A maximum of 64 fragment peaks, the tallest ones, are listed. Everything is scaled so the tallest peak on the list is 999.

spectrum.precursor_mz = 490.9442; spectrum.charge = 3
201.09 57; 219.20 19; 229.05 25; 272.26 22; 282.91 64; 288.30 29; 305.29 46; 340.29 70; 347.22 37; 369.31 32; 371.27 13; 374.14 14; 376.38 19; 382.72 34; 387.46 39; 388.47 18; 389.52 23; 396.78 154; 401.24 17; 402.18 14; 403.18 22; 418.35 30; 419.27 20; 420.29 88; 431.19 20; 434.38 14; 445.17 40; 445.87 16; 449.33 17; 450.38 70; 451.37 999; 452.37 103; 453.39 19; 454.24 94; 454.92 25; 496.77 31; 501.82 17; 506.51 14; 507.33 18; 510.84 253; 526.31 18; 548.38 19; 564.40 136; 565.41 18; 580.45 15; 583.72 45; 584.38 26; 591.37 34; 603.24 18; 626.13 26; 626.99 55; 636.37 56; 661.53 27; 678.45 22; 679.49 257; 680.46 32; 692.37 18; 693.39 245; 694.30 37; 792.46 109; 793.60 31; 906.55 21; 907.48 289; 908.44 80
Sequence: (itraq8)-DSEGVDIK(itraq8) [99%]
Mods: an iTRAQ 8-plex tag on the N-terminus and an iTRAQ 8-plex tag on K8
Chemical formula: C49[13C]14H107N15[15N]2O22
Matched intensity: 73%
Backbone bonds with an ion: 6 of 7
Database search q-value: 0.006
Precursor neutral mass: 1469.811 Da
Peak identities:
340.29  y(3)++
347.22  b(4)++
396.78  b(5)++
418.35  y(5)++
420.29  b(1)+
451.37  y(1)+
452.37  y(1)+ isotope
454.24  b(6)++
510.84  b(7)++
564.40  y(2)+
565.41  y(2)+ isotope
636.37  b(3)+
661.53  y(3)-H2O+
679.49  y(3)+
680.46  y(3)+ isotope
693.39  b(4)+
694.30  b(4)+ isotope
792.46  b(5)+
793.60  b(5)+ isotope
907.48  b(6)+
908.44  b(6)+ isotope

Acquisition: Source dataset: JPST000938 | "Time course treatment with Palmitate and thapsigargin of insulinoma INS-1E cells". Origin (species): Rattus rattus. The sample: material: INS-1E insulinoma cells; strain: INS-1E. Protein digestion was performed with trypsin. MS2 spectra: CID, acquired on LTQ Orbitrap Velos. Fragment m/z values are accurate only to about 0.5.